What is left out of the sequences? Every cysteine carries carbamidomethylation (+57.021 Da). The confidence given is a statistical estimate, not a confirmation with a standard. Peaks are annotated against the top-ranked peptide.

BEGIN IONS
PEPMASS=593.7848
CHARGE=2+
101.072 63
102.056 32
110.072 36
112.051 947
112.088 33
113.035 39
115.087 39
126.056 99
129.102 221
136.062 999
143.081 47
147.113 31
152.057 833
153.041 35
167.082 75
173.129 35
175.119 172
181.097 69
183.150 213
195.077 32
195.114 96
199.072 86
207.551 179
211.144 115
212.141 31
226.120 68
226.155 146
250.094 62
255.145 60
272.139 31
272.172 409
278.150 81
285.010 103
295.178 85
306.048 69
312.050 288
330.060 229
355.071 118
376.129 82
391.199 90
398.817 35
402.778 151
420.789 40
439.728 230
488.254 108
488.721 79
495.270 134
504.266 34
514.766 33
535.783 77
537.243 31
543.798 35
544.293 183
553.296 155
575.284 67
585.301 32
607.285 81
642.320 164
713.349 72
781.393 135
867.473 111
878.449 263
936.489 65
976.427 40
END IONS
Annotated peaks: 101.072 (imm. Q); 112.088 (imm. R-NH3); 175.119 (y1); 183.150 (a2); 211.144 (b2); 255.145 (y2-NH3); 272.172 (y2); 391.199 (y7-H3PO4^2); 439.728 (y8-H3PO4^2); 488.254 (y9-H3PO4^2); 488.721 (y8^2); 537.243 (y9^2); 781.393 (y7-H3PO4); 878.449 (y8-H3PO4); 976.427 (y8)
Leading candidate: LPPPQSQS[+79.9663]PR
Confidence: 75%
Not ruled out: LPPPQS[+79.9663]QSPR, probability 15%
The site of the modification is ambiguous.
Protein's organism: Neurospora crassa
Measured neutral mass: 1185.555 Da

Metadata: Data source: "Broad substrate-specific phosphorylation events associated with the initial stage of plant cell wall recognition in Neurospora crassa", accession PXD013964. Organism of origin: Neurospora crassa. Conditions of this sample: strain: FGSC 2489; genotype: wild type; medium: Vogel's salts, pre-grown on 2% sucrose; treatment: cellobiose; dose: 0.5%; time: 2 minute; extract: IMAC phosphopeptide enrichment. Digestion was done with trypsin. Run on Q Exactive.